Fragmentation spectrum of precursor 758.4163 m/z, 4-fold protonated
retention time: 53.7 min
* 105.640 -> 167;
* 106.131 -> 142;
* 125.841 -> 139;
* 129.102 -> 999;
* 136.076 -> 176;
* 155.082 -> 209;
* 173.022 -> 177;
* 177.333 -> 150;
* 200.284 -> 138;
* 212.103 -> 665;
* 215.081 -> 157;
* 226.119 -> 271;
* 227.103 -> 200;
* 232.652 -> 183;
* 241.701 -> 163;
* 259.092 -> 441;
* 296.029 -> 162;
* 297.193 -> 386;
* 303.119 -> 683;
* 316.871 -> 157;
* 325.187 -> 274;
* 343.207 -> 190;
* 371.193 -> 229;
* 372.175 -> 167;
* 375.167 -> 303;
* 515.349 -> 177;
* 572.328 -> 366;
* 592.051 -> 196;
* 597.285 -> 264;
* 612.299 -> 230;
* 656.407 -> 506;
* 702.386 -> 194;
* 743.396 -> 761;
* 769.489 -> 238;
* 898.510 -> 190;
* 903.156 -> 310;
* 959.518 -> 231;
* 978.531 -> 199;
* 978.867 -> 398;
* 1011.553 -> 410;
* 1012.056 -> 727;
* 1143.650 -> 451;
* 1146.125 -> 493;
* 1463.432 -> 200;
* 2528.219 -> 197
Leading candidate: PGGLSEAKPATPEIQEIVDKVKPQLEEK, 0.90
Modifications: none
Calculated mass: 3029.6285 Da
Precursor mass error: +2.5 ppm
Explained intensity: 50%
Backbone bonds with an ion: 9 of 27
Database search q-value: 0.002
Source protein: Cystatin-A (CSTA, P01040)
Protein positions: 3-30
Measured neutral mass: 3029.636 Da
Order not shown by the fragments: S5-A7, P9-T11, P12-E13, I14-K22, P23-K28
Ion assignments: y1-H2O at 129.102, b2 at 155.082, b3 at 212.103, a4 at 297.193, b4 at 325.187, internal-EIQ at 371.193, internal-LEE at 372.175, internal-PEIQE at 597.285, b7 at 612.299, y6 at 743.396, y15^2+ at 898.510, y26^3+ at 959.518, y27^3+ at 978.531, y27^3+ M+1 at 978.867, y17^2+ at 1011.553, y17^2+ M+1 at 1012.056, y20^2+ at 1146.125

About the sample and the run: The sample derives from Homo sapiens. Experimental condition: material: buccal epithelial cells; clinical group: healthy control. The digestion used trypsin. The instrument in this experiment was Q Exactive HF-X; ions were fragmented by HCD.